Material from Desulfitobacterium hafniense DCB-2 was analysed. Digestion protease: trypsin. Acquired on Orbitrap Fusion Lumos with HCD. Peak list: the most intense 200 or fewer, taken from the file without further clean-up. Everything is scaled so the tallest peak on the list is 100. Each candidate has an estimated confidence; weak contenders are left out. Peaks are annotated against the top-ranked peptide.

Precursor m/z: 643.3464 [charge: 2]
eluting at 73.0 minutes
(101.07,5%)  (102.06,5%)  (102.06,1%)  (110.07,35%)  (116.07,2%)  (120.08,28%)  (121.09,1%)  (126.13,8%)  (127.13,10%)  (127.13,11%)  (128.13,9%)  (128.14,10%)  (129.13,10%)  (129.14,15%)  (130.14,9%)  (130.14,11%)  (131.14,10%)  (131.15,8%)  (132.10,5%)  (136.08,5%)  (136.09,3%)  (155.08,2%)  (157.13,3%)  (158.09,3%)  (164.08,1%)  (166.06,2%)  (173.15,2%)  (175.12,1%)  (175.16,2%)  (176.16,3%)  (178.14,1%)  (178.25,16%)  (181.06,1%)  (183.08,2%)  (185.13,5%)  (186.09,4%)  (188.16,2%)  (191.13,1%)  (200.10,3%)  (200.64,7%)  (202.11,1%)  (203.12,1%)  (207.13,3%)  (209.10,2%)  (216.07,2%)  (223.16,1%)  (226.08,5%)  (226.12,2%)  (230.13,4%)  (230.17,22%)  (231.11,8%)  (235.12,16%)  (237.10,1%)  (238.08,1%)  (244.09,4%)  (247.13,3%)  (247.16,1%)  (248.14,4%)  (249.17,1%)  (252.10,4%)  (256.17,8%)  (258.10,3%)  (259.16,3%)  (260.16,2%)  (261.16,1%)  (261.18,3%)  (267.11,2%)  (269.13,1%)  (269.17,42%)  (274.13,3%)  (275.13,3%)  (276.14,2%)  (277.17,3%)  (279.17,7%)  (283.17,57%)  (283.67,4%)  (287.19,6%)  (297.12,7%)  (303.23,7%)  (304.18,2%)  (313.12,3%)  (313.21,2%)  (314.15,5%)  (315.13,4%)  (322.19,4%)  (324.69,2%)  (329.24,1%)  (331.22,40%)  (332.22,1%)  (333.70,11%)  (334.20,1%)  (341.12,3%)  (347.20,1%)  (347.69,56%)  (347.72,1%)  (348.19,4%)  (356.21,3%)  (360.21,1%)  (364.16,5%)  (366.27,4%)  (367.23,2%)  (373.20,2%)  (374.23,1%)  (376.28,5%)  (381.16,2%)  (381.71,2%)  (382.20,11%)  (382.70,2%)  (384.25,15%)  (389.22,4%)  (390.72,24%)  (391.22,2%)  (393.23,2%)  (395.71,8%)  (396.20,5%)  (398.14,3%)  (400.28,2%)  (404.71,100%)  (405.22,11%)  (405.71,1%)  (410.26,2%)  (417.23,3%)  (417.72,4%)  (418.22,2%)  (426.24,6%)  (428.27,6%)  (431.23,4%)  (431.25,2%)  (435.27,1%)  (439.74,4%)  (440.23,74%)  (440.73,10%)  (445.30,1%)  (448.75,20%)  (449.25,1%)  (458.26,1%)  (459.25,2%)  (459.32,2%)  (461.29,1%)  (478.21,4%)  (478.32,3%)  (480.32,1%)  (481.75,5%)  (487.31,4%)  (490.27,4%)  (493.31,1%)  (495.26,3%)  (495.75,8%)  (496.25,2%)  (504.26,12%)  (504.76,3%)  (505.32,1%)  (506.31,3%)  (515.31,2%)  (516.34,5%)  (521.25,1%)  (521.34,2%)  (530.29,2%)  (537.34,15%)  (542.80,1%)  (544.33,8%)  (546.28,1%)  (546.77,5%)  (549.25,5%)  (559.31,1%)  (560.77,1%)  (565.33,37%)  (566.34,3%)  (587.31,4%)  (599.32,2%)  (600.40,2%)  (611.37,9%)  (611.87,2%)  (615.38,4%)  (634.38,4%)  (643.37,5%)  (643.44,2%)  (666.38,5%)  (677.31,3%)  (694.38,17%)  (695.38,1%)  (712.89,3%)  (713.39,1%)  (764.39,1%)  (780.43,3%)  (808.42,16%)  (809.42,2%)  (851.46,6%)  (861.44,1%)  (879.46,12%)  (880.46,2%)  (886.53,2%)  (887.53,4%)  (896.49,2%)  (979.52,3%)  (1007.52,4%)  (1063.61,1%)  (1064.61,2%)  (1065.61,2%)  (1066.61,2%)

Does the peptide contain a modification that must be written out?
Yes, the peptide carries a TMT 6/10/11-plex tag on the N-terminus.

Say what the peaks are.
y(1) 132.10; y(2) 279.17; b(1) 331.22; b(2) 428.27; b(3) 565.33; b(4) 694.38; b(4)(2+) 347.69; b(5) 808.42; b(5)(2+) 404.71; b(6) 879.46; b(6)(2+) 440.23; b(7) 1007.52; b(7)(2+) 504.26; y(3)-H2O 389.22; b(2)-H2O 410.26; b(5)-H2O(2+) 395.71; b(5)-NH3(2+) 396.20; b(6)-H2O 861.44; b(6)-H2O(2+) 431.23; b(7)-H2O(2+) 495.26; b(7)-NH3(2+) 495.75; a(1) 303.23; a(2) 400.28; a(3) 537.34; a(4) 666.38; a(5) 780.43; a(6) 851.46; a(7) 979.52; int NA-CO 158.09; int NA 186.09; int AQ 200.10; int PH-CO 207.13; int EN-H2O 226.08; int PH 235.12; int EN 244.09; int QF-CO 248.14; int HE 267.11; int QF 276.14; int ENA-H2O 297.12; int NAQ 314.15; int ENA 315.13; int PHE 364.16; int HEN 381.16; int PHEN 478.21; int PHENA 549.25; int PHENAQ 677.31; Q immonium 101.07; E immonium 102.06; H immonium 110.07; F immonium 120.08; whole tag 230.17; reporter ion 126.13; reporter ion 127.13; reporter ion 127.13; reporter ion 128.13; reporter ion 128.14; reporter ion 129.13; reporter ion 129.14; reporter ion 130.14; reporter ion 130.14; reporter ion 131.14; reporter ion 131.15; F immonium isotope 121.09; b(1) isotope 332.22; b(4)(2+) isotope 348.19; b(5)(2+) isotope 405.22; b(6)(2+) isotope 440.73; b(7)-NH3(2+) isotope 496.25; b(7)(2+) isotope 504.76; b(3) isotope 566.34; b(4) isotope 695.38; b(5) isotope 809.42; b(6) isotope 880.46

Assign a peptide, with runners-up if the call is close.
[+229.1629]-TPHENAQFL
How sure: almost certain, 99%
Other possibilities: none found

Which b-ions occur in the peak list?
b1, b2, b3, b4, b5, b6 and b7.

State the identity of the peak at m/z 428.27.
The m/z 428.27 peak is b(2), meaning the first 2 residues (TP), charge 1+.

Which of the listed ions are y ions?
y1 and y2.